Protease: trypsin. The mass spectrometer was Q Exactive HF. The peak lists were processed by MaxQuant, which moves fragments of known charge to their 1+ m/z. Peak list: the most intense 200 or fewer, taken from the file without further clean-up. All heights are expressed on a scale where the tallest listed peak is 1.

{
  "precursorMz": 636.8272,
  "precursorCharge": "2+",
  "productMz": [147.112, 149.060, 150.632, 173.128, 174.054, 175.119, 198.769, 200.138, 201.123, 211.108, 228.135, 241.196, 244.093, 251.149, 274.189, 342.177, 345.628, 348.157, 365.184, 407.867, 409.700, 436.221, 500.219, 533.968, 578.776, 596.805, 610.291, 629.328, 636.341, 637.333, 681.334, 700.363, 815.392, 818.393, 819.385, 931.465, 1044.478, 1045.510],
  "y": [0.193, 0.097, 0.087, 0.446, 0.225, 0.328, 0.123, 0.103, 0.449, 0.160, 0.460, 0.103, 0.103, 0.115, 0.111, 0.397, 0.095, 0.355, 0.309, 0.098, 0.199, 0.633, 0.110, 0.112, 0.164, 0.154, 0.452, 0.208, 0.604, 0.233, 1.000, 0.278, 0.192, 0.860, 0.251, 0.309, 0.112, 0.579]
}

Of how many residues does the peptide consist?
It has 11 residues.

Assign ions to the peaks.
175.119 is y1+ +R, 610.291 is y5+, 681.334 is y6+ +A, 818.393 is y7+ +H, 409.700 is y7++, 931.465 is y8+ +L, 1045.510 is y9+ +N, 228.135 is b2+ +VQ, 342.177 is b3+ +N, 578.776 is y10-NH3++, 211.108 is b2-NH3+, 200.138 is a2+, 251.149 is int LH

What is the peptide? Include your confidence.
VQNLHAYQSGR (firm)

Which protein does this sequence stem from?
Retinoic acid-induced protein 1 (RAI1, Q7Z5J4), residues 263 to 273.